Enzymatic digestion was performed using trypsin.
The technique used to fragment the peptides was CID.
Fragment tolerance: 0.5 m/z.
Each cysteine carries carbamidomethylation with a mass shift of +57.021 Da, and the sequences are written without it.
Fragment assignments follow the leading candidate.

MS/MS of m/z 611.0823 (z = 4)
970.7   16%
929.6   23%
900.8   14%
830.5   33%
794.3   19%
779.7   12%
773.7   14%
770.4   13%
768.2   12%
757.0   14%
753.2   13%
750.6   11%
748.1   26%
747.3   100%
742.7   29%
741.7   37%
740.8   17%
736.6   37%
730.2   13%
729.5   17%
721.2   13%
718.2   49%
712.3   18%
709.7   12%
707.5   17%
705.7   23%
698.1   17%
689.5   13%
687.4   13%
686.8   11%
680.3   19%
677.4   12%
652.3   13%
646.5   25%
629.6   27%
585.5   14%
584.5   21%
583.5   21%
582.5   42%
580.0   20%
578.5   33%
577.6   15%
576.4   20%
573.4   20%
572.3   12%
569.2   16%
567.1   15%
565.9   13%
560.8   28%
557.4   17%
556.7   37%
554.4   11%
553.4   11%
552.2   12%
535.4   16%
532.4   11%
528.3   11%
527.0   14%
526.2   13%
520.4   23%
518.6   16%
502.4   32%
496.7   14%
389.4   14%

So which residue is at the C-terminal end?
The residue is lysine (K).

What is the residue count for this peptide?
It contains 23 residues.

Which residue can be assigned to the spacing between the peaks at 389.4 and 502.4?
Taking the difference yields 113.0, in agreement with leucine or isoleucine (L/I), residue mass 113.1.

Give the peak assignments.
y4 (389.4) | y5 (502.4) | y8 (830.5) | y9 (929.6) | y12²⁺ (629.6) | y14²⁺ (736.6) | y17²⁺ (900.8) | y20³⁺ (718.2) | y21³⁺ (747.3) | b10²⁺ (535.4) | b13²⁺ (707.5) | b14²⁺ (757.0) | y7 or b7 (729.5) | b9 or b18²⁺ (970.7)

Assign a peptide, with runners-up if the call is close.
1. DSSNTHSLKVDTKVVTQVINGAK, 0.99